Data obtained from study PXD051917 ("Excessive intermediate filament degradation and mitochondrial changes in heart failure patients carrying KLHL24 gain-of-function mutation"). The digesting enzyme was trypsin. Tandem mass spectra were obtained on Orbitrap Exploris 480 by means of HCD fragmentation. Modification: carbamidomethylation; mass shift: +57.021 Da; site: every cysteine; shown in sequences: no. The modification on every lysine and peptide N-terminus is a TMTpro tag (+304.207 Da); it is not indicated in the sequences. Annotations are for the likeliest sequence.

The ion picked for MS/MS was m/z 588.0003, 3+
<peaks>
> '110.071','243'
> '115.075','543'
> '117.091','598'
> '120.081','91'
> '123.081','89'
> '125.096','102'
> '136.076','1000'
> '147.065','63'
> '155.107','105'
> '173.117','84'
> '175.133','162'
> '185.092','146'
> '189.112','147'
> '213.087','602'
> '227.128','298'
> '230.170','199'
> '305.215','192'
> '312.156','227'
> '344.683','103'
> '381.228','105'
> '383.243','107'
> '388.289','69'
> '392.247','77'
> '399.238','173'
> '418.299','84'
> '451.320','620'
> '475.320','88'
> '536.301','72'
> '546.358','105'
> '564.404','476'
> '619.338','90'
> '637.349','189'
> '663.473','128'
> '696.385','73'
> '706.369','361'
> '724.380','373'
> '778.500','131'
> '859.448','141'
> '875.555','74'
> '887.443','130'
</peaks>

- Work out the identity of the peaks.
  Imm-Y 136.076
PD-CO internal 185.092
PD internal 213.087
cleaved tag 305.215
PDV internal 312.156
b(1) 392.247
y(1) 451.320
b(3) 536.301
y(2) 564.404
b(4)-H2O 619.338
b(4) 637.349
y(3) 663.473
a(5) 696.385
b(5)-H2O 706.369
b(5) 724.380
y(4) 778.500
a(6) 859.448
y(5) 875.555
b(6) 887.443

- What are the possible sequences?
  SSGTSYPDVLK - confident

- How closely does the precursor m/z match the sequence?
  Calc. m/z 588.0008, error -0.8 ppm.